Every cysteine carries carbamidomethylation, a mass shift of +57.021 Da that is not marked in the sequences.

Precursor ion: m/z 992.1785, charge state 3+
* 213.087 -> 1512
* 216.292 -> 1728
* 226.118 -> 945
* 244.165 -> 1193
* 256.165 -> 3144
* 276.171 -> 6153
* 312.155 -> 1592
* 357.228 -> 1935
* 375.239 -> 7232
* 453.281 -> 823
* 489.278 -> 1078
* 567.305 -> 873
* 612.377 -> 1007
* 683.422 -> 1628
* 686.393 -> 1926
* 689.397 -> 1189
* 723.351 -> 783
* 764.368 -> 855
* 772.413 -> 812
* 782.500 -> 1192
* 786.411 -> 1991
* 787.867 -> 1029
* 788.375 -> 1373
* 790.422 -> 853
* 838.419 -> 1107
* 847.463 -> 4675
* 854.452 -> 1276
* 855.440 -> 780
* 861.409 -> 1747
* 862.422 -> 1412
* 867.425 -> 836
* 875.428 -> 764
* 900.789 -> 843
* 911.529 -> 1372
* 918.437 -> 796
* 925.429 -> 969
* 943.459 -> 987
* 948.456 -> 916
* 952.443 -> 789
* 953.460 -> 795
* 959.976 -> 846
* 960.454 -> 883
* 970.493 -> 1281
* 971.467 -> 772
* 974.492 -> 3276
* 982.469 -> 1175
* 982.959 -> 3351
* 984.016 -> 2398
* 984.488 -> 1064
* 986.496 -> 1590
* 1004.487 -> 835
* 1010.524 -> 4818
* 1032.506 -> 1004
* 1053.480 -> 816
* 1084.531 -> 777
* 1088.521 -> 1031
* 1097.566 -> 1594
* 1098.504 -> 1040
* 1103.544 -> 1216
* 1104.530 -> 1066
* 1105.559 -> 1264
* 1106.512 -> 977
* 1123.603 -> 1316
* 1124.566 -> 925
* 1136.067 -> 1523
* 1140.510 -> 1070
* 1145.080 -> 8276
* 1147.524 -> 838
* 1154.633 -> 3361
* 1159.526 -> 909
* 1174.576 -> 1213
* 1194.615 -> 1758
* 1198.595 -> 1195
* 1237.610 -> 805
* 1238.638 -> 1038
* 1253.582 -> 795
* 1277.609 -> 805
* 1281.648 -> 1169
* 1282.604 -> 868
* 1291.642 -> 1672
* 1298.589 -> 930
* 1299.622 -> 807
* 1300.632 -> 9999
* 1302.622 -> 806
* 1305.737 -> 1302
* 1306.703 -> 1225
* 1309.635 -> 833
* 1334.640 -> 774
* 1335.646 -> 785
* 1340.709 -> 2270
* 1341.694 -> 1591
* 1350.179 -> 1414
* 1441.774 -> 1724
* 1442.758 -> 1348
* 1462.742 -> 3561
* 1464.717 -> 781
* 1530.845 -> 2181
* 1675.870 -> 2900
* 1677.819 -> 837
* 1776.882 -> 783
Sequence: FKVPDVPQGTETPHTWGWEVAGGPILR
Probability correct: 99%
Mass error: -0.0 ppm
Explained intensity: 43%
Bond coverage: 13 of 26
Taxon: Mus musculus
Assigned peaks:
- 213.087: int. PD
- 226.118: int. PQ
- 276.171: b2
- 312.155: int. VPD
- 357.228: b3-H2O
- 375.239: b3
- 612.377: y6
- 683.422: y7
- 686.393: b6
- 782.500: y8
- 911.529: y9
- 986.496: precursor-NH3+++
- 1032.506: b18++
- 1088.521: b19-NH3++
- 1136.067: y21-H2O++
- 1145.080: y21++
- 1154.633: y11
- 1194.615: y22++
- 1198.595: b11
- 1281.648: b12-H2O
- 1291.642: y24-H2O++
- 1300.632: y24++
- 1335.646: b25-NH3++
- 1340.709: y12
- 1341.694: y25-NH3++
- 1350.179: y25++
- 1441.774: y13
- 1675.870: y15

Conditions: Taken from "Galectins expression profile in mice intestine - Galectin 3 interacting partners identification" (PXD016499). The biological material was derived from Mus musculus. Recorded for this sample: strain: C57BL/6; material: jejunum enterocytes. Protease for the digest: trypsin. Method used for fragmentation: HCD.